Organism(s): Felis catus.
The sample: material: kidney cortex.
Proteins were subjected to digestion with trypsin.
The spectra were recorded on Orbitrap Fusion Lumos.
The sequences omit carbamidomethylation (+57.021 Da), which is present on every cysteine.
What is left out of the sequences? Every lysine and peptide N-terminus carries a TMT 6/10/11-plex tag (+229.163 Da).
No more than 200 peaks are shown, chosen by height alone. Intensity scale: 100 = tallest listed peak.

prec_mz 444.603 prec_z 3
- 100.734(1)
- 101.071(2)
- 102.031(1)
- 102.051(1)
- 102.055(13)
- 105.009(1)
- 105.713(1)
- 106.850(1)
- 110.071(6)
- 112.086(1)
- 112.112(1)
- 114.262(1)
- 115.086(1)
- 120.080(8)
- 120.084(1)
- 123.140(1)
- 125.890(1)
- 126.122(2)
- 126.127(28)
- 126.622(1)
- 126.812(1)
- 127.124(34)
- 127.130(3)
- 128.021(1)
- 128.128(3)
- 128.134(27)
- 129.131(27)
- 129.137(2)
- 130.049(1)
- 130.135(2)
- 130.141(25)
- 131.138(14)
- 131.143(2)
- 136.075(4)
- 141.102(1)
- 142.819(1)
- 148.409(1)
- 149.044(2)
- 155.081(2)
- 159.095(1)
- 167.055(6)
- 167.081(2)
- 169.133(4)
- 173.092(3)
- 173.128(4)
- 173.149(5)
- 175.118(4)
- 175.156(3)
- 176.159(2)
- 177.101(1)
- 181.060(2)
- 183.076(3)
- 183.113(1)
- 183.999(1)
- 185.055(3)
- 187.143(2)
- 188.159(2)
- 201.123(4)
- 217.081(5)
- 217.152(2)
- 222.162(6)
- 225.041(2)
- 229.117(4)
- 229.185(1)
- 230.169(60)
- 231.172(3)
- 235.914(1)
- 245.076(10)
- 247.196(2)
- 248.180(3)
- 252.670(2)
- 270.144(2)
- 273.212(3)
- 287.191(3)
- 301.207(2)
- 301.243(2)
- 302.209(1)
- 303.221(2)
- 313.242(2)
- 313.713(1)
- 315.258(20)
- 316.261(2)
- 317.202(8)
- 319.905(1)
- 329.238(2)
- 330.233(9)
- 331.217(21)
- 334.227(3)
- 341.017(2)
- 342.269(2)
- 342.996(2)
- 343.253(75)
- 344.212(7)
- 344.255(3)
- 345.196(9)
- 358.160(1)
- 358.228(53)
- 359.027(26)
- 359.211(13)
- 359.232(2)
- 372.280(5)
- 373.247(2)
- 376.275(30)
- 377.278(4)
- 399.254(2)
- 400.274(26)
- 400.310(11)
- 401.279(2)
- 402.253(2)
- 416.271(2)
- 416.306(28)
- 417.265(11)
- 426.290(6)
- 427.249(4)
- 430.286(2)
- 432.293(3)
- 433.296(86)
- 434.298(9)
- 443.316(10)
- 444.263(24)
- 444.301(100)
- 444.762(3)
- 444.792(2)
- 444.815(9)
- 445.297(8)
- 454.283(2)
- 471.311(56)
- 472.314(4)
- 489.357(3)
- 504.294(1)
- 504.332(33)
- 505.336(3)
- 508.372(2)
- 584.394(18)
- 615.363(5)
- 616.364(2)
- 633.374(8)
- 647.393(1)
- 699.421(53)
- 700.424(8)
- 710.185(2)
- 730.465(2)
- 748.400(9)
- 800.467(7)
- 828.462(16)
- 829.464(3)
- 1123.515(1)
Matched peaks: 376.275 is y1, 433.296 is y2, 217.152 is y2 2+, 504.332 is y3, 252.670 is y3 2+, 633.374 is y4, 358.228 is b1, 699.421 is b4, 828.462 is b5, 416.271 is y2-NH3, 615.363 is y4-H2O, 330.233 is a1, 800.467 is a5, 101.071 is imm. Q, 102.055 is imm. E, 230.169 is tag ion, 126.122 is reporter, 126.127 is reporter, 127.124 is reporter, 127.130 is reporter, 128.128 is reporter, 128.134 is reporter, 129.131 is reporter, 129.137 is reporter, 130.135 is reporter, 130.141 is reporter, 131.138 is reporter, 131.143 is reporter, 231.172 is tag ion isotope, 359.232 is b1 isotope, 377.278 is y1 isotope, 434.298 is y2 isotope, 505.336 is y3 isotope, 616.364 is y4-H2O isotope, 700.424 is b4 isotope, 829.464 is b5 isotope
ID: QVIEEAGK
Assignment confidence: 70%
Next best: QIVEEAGK - 20%
These differ by one swap of neighbours.
Neutral mass: 1330.787 Da